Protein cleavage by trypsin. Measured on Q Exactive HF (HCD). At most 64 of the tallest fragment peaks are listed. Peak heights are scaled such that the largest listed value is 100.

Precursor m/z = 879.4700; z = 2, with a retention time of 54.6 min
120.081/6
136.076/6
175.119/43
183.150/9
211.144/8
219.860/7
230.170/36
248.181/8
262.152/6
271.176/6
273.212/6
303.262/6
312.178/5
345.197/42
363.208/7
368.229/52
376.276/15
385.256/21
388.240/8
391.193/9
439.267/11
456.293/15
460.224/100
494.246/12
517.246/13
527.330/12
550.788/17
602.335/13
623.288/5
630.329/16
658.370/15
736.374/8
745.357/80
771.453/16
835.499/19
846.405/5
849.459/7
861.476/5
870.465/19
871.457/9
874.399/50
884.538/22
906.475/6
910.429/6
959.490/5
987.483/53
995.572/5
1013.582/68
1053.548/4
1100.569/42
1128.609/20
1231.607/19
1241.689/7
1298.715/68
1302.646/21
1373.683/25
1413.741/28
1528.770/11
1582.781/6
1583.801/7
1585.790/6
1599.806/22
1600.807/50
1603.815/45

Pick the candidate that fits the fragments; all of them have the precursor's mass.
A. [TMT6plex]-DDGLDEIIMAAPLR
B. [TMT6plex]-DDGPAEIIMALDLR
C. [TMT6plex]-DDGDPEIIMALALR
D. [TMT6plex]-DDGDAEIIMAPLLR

The answer is A, [TMT6plex]-DDGLDEIIMAAPLR. Count the b and y ions that match: 23 for A, 8 for B, 8 for C and 8 for D.

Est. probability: 0.99
Ions assigned: 175.119: y1, 183.150: PL-28 internal, 211.144: PL internal, 230.170: intact tag, 271.176: y2-17, 345.197: b1, 368.229: y3-17, 385.256: y3, 439.267: y4-17, 456.293: y4, 460.224: b2, 517.246: b3, 527.330: y5, 602.335: a4, 630.329: b4, 658.370: y6, 745.357: b5, 771.453: y7, 846.405: a6, 870.465: precursor-18(2+), 874.399: b6, 884.538: y8, 959.490: a7, 987.483: b7, 995.572: y9-18, 1013.582: y9, 1100.569: b8, 1128.609: y10, 1231.607: b9, 1241.689: y11, 1298.715: y12, 1302.646: b10, 1373.683: b11, 1413.741: y13